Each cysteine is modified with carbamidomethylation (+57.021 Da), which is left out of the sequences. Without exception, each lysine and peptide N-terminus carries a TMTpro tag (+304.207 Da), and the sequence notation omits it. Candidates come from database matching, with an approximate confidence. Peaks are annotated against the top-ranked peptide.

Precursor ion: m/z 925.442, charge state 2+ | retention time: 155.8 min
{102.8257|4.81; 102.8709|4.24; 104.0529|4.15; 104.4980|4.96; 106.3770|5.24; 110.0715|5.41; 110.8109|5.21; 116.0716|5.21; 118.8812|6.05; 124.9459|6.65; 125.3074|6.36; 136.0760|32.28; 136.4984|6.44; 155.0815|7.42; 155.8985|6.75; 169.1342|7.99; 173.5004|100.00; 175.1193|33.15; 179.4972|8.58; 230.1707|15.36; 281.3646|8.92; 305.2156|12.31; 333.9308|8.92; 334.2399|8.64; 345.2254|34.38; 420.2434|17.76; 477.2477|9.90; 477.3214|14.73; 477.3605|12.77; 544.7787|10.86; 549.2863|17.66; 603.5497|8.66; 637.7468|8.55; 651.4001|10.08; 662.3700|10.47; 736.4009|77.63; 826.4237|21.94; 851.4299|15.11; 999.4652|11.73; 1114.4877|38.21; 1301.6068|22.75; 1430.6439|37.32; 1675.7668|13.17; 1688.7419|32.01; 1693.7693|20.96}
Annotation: 175.1193 y1, 345.2254 y3, 736.4009 y6, 851.4299 y7, 1301.6068 y11, 1430.6439 y12, 420.2434 b1, 549.2863 b2, 999.4652 b6, 1114.4877 b7, 1675.7668 b12, 136.0760 imm Y, 305.2156 intact tag
Potential peptides:
1) DQ[Deamidated]GTYEDYVEGLR: confident, 99%
Mods: deamidation on Q2
Monoisotopic mass: 1848.8702 Da
Explained intensity: 48%
Backbone bonds with an ion: 6 of 12
Protein: Myosin light polypeptide 6 (Myl6, Q60605)
Protein positions: 82-94
Precursor neutral mass: 1848.869 Da
Stretches of unproven order: G3-E6, Y8-E10, G11-L12

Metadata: The specimen is from Mus musculus. Protein cleavage by trypsin. MS/MS on Orbitrap Fusion, fragmentation by HCD.